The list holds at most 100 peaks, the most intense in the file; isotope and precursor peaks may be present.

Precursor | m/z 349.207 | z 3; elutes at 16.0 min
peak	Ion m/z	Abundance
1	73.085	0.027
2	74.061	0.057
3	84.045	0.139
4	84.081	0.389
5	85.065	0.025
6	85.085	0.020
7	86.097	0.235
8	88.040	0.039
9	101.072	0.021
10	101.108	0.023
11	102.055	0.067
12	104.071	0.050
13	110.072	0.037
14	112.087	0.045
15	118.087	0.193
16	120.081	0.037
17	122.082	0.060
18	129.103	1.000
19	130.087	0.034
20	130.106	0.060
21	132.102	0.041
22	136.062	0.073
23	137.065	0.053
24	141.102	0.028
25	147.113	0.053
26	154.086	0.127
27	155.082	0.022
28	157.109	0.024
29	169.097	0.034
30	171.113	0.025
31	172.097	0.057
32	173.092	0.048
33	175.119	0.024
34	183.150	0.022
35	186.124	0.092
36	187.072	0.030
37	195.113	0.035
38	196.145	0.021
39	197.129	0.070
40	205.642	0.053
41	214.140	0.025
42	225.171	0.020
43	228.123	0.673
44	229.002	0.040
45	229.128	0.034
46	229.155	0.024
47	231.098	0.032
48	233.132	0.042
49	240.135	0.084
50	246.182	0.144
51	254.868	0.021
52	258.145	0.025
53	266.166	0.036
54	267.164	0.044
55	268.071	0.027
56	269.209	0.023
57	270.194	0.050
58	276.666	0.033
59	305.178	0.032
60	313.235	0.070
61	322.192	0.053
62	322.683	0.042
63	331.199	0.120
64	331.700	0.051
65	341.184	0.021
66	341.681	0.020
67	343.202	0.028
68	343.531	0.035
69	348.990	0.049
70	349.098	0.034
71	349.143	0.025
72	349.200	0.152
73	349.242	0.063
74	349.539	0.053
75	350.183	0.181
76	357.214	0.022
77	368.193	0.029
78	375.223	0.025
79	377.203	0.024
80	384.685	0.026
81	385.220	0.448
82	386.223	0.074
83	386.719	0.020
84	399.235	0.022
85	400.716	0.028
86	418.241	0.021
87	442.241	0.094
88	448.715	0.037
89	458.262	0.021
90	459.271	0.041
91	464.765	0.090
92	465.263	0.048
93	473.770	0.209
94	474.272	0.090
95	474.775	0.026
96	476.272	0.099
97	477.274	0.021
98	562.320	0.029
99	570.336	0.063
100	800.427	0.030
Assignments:
118.09: y1 +V
246.18: y2 +K
375.22: y3 +E
476.27: y4 +T
331.20: y6(2+) +GK
270.19: b2 +RL
385.22: b3 +D
442.24: b4 +G
570.34: b5 +K
800.43: b7 +TE
400.72: b7(2+)
464.77: b8(2+) +K
229.16: y2-NH3
357.21: y3-H2O
458.26: y4-H2O
322.19: y6-H2O(2+)
322.68: y6-NH3(2+)
368.19: b3-NH3
276.67: b5-H2O(2+)
343.20: parent-H2O(3+)
343.53: parent-NH3(3+)
74.06: immonium T
84.05: immonium E-H2O
84.08: immonium K-NH3
86.10: immonium L/I
88.04: immonium D
101.11: immonium K
102.06: immonium E
112.09: immonium R-NH3
85.09: immonium K-NH3 iso1
331.70: y6(2+) iso1
386.22: b3 iso1
465.26: b8(2+) iso1
477.27: y4 iso1
Plausible peptides:
1) RLDGKTEKV: confident
Formula: C44H80N14O15 | Monoisotopic mass: 1044.5928 Da | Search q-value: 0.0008 | Species: Homo sapiens | Measured neutral mass: 1044.599 Da | Order not shown by the fragments: R1-L2

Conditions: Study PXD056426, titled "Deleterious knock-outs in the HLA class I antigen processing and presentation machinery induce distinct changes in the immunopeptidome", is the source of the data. Sample organism: Homo sapiens. Sample details: strain: HAP1; material: cultured cells; extract: HLA class I immunopeptides (W6/32 immunoprecipitation). The experiment did not involve protease digestion of the sample. Fragmentation was carried out by HCD, with Q Exactive HF as the instrument.